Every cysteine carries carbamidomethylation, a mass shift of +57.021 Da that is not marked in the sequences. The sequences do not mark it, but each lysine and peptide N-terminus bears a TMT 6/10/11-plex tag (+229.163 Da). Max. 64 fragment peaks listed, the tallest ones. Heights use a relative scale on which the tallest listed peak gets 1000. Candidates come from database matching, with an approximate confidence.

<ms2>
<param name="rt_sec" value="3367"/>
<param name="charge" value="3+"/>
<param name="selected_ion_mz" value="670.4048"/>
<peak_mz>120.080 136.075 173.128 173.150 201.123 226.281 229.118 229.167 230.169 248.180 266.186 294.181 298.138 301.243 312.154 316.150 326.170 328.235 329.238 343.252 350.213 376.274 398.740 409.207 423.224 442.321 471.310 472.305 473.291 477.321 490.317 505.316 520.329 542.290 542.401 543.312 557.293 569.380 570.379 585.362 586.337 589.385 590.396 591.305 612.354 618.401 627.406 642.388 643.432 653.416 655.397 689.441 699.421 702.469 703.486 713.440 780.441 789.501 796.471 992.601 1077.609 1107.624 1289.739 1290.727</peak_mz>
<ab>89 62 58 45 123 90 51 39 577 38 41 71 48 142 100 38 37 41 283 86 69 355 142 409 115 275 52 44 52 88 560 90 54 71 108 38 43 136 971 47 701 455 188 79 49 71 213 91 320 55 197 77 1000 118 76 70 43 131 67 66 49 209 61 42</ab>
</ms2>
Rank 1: IQDLPPVDLSLVNK
Confidence in the match: 99%
Mods: only the fixed ones
Chemical formula: C86[13C]8H159N19[15N]2O26
Theoretical neutral mass: 2008.1974 Da
Error: -2.4 ppm
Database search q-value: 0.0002
Protein match: Kynureninase (KYNU, Q16719)
Protein's organism: Homo sapiens
Precursor neutral mass: 2008.193 Da
Order not shown by the fragments: P6-V7
Ions assigned:
230.17 → cleaved tag
294.18 → int. PPV
298.14 → int. DLS-H2O
312.15 → int. PVD
316.15 → int. DLS
326.17 → int. DLP
343.25 → b1
376.27 → y1
409.21 → int. PPVD
423.22 → int. DLPP
471.31 → b2
472.31 → y2-H2O
473.29 → y2-NH3
490.32 → y2
586.34 → b3
589.39 → y3
699.42 → b4
702.47 → y4
789.50 → y5
796.47 → b5
992.60 → b7
1107.62 → b8

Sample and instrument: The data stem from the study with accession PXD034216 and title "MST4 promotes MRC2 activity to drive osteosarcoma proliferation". Organism: Homo sapiens. Sample conditions: strain: SaOS-2; material: osteosarcoma cells; tmt mix: MST4 overexpression and empty vector control, three replicates each. Protease used: trypsin. Acquisition details: instrument Orbitrap Fusion, fragmentation HCD.